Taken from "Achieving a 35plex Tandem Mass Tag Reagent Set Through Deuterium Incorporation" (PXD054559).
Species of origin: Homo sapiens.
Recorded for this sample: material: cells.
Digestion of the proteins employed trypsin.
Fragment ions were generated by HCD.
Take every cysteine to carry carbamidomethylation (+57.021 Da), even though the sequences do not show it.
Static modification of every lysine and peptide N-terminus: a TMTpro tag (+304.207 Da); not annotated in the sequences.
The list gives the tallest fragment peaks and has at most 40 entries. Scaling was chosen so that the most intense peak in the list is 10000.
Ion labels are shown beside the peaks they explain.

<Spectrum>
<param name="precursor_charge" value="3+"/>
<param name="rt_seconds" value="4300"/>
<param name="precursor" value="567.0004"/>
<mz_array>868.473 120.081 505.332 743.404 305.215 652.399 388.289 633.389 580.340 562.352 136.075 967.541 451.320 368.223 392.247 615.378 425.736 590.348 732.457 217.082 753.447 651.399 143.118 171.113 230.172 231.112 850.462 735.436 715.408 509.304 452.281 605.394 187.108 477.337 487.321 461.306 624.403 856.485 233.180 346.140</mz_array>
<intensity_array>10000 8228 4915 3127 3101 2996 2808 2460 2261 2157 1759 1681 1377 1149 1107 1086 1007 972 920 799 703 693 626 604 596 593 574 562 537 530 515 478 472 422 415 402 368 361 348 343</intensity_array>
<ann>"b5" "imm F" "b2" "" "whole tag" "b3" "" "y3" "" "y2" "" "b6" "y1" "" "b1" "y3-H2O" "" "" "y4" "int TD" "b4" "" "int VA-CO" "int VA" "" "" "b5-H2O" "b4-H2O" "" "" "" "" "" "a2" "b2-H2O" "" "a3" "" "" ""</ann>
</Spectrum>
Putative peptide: SLFTDVVAE[Dehydrated]K
ID confidence: 0.90
Molecular formula: C66[13C]14H129N13[15N]4O22
Monoisotopic mass: 1697.9849 Da
Bonds covered: 9 of 9
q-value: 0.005
From protein: Alpha-2-macroglobulin (A2M, Q7SIH1)
Protein positions: 72-81
Protein's organism: Bos taurus
Observed mass: 1697.979 Da